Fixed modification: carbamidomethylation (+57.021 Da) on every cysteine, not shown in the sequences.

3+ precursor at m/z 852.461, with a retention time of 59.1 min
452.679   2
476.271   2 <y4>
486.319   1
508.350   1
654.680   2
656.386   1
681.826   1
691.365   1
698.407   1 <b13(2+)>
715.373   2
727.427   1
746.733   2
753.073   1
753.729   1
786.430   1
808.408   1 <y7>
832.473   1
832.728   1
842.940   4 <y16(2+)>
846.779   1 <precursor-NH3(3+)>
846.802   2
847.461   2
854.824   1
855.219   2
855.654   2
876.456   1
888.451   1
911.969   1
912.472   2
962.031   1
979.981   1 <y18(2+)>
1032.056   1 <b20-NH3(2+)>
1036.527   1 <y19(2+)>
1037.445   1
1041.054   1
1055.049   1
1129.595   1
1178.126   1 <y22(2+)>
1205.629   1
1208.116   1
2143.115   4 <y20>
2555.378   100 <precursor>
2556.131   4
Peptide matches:
* TVVLAIHHPLLSNGTHGGQFSLEK | good, 90%
Modifications: none
Chemical formula: C115H183N33O33
Backbone bonds with an ion: 8 of 23
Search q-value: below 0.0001
Measured neutral mass: 2554.361 Da
Residues whose order the peaks leave open: T1-V2, V3-L4, P9-N13, G14-G17, G18-F20, S21-K24

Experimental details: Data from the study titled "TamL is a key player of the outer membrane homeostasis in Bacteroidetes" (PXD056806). The sample comes from Flavobacterium johnsoniae. Recorded for this sample: medium: CYE medium. Protein cleavage by trypsin. These spectra were measured on timsTOF Pro.